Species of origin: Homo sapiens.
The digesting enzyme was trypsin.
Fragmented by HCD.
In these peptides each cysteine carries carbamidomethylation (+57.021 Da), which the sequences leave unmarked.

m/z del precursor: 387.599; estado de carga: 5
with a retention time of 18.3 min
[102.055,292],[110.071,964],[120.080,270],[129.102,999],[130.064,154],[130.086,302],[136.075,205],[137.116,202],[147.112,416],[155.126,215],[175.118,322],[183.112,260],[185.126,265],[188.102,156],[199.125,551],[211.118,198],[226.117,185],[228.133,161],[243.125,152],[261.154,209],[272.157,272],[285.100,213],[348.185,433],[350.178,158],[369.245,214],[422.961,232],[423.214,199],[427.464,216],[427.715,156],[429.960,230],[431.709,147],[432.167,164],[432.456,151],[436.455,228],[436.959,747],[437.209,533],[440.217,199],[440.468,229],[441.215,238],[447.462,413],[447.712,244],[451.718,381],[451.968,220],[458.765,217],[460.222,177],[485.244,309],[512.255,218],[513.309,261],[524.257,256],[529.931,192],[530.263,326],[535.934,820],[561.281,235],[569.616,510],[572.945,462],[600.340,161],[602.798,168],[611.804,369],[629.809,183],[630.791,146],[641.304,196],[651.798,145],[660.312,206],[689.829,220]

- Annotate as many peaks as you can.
  147.112 (y1); 261.154 (y2); 348.185 (y3); 485.244 (y4); 243.125 (y4²⁺); 641.304 (y12²⁺); 689.829 (y13²⁺); 460.222 (y13³⁺); 512.255 (y14³⁺); 535.934 (y15³⁺); 569.616 (y16³⁺); 228.133 (b2); 129.102 (y1-H2O); 130.086 (y1-NH3); 102.055 (imm E); 110.071 (imm H)

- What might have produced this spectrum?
  INTARPGGGRPGWEHSNK
Posterior probability: 99%
Runners-up: none found

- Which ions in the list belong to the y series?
  y1, y2, y3, y4, y12, y13, y14, y15 and y16.

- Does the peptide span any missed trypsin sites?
  None present.

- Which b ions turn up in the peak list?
  b2.